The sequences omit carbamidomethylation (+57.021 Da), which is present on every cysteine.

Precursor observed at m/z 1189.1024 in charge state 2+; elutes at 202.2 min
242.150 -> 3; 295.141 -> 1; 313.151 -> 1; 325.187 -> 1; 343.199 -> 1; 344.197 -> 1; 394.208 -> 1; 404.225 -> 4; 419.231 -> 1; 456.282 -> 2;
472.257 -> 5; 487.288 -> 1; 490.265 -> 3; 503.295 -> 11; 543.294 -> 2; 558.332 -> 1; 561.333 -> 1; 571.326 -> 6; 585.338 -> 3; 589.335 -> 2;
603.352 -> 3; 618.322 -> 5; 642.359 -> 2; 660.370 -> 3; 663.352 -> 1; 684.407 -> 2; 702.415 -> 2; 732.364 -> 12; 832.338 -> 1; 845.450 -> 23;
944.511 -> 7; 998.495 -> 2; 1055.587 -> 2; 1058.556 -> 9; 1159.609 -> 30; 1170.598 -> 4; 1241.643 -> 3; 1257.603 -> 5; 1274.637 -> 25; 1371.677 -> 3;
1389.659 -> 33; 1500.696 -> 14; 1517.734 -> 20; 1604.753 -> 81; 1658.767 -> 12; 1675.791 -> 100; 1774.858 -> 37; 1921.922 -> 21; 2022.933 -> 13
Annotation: 404.225 [y3 +QTR]; 503.295 [y4 +V]; 618.322 [y5 +D]; 732.364 [y6 +N]; 845.450 [y7 +L]; 944.511 [y8 +V]; 1058.556 [y9 +N]; 1159.609 [y10 +T]; 1274.637 [y11 +D]; 1389.659 [y12 +D]; 1517.734 [y13 +Q]; 1604.753 [y14 +S]; 1675.791 [y15 +A]; 1774.858 [y16 +V]; 1921.922 [y17 +F]; 242.150 [b3 +GLA]; 456.282 [b5 +IT]; 603.352 [b6 +F]; 702.415 [b7 +V]; 1257.603 [y11-NH3]; 1500.696 [y13-NH3]; 1658.767 [y15-NH3]; 585.338 [b6-H2O]; 684.407 [b7-H2O]; 419.231 [TFVA internal]
Peptide matches:
1) GLAITFVASQDDTNVLNDVQTR	good
2) GLATIFVASQDDTNVLNDVQTR	speculative
Modified residues: none
Chemical formula: C101H165N29O37
Precursor mass error: -0.8 ppm
Matched intensity: 88%
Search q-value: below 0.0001
From protein: RNA helicase (BN1205_037430, B9Q0C6)
Residues: 393-414
Precursor neutral mass: 2376.190 Da

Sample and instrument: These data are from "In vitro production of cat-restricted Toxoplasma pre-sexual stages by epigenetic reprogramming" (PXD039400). The study covers Homo sapiens and Toxoplasma gondii RH. Sample conditions: strain: RH AP2XII-1 mAID / AP2XI-2 mAID; material: infected human foreskin fibroblast cells; genotype: AP2XII-1 and AP2XI-2 conditional double knockdown (auxin-inducible degron); treatment: indole-3-acetic acid (AP2 depletion); time: 48 h; medium: DMEM with 10% fetal bovine serum. Proteins were digested with trypsin. Spectrometer: Q Exactive HF.